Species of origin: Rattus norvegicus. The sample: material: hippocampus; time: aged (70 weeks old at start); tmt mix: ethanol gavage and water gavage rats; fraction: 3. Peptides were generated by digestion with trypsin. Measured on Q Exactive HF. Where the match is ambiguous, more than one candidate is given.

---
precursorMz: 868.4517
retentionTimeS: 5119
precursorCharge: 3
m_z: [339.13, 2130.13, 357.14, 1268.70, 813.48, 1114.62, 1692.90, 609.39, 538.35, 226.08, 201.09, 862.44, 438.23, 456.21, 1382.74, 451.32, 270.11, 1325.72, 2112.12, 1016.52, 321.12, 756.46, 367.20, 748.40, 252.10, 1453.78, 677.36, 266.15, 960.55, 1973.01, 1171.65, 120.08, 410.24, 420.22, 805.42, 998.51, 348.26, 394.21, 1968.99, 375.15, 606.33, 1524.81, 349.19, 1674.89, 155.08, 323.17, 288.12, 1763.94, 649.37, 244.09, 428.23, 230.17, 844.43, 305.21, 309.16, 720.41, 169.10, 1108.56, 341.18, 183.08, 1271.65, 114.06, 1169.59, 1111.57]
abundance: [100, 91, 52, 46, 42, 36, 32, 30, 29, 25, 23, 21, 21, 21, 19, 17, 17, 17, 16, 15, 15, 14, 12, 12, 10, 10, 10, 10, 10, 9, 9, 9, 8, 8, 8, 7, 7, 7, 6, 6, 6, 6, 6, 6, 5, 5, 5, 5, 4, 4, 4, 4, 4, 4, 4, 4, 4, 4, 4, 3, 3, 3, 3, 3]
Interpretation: (ac)-ASSSVPPATAPAAAGGPGPGFGFASK(tmtpro) - confident
Modified residues: acetylation on the N-terminus and a TMTpro tag on K26 | Chemical formula: C111[13C]7H180N28[15N]2O36 | Calculated monoisotopic mass: 2602.3352 Da | Precursor mass error: -0.7 ppm | Share of listed intensity explained: 68% | Protein's organism: Rattus norvegicus | Order not shown by the fragments: P6-T9, P11-A12, P19-G20
Ions assigned:
- y1, 451.32
- y2, 538.35
- y3, 609.39
- y4, 756.46
- y5, 813.48
- y6, 960.55
- y8, 1114.62
- y9, 1171.65
- y10, 1268.70
- y11, 1325.72
- y12, 1382.74
- y13, 1453.78
- y14, 1524.81
- y16, 1692.90
- y17, 1763.94
- y21, 2130.13
- b1, 114.06
- b2, 201.09
- b3, 288.12
- b4, 375.15
- y16-18, 1674.89
- y21-18, 2112.12
- b2-18, 183.08
- b3-18, 270.11
- b4-18, 357.14
- b5-18, 456.21
- parent-18^3+, 862.44
- internal-GP, 155.08
- internal-PA, 169.10
- internal-PPA, 266.15
- internal-GPGP, 309.16
- internal-PATA, 341.18
- internal-PPAT, 367.20
- internal-PPATA, 438.23
- immonium F, 120.08
- tag ion, 305.21